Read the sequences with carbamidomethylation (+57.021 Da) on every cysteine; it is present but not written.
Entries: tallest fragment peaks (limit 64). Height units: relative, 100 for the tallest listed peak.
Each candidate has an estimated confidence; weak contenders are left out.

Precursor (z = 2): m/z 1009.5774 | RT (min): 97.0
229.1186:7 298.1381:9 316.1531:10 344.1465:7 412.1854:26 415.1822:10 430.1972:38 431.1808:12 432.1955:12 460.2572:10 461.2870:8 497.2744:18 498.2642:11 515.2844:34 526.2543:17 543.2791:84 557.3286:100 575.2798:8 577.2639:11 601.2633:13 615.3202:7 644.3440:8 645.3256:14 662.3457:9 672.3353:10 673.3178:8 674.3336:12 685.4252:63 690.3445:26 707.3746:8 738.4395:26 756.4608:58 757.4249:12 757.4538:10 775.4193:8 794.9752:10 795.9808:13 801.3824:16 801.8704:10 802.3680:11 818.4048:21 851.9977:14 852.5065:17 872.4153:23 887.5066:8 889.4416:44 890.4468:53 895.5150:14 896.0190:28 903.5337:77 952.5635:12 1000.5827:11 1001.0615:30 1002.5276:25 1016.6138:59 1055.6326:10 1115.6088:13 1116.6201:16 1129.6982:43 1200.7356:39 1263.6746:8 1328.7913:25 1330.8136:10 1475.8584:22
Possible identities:
#1 DLSNIFQAILFAKPEAIK: confident
Cleavages seen: 12 of 17 | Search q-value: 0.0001
What each peak is: 229.1186 is b(2), 298.1381 is b(3)-18, 316.1531 is b(3), 412.1854 is b(4)-18, 430.1972 is b(4), 460.2572 is internal-IFQA, 515.2844 is a(5), 526.2543 is b(5)-17, 543.2791 is b(5), 557.3286 is y(5), 672.3353 is b(6)-18, 673.3178 is b(6)-17, 685.4252 is y(6), 690.3445 is b(6), 738.4395 is y(13)(2+), 756.4608 is y(7), 794.9752 is y(14)(2+), 801.3824 is b(7)-17, 818.4048 is b(7), 851.9977 is y(15)(2+), 852.5065 is y(15)(2+) iso1, 872.4153 is b(8)-17, 889.4416 is b(8), 895.5150 is y(16)(2+), 896.0190 is y(16)(2+) iso1, 903.5337 is y(8), 1001.0615 is p-17(2+), 1002.5276 is b(9), 1016.6138 is y(9), 1115.6088 is b(10), 1116.6201 is b(10) iso1, 1129.6982 is y(10), 1200.7356 is y(11), 1328.7913 is y(12), 1475.8584 is y(13)

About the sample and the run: The origin of the sample is Adineta vaga. The sample: material: whole animal soluble protein extract. For digestion, trypsin was used. Recorded on timsTOF Pro.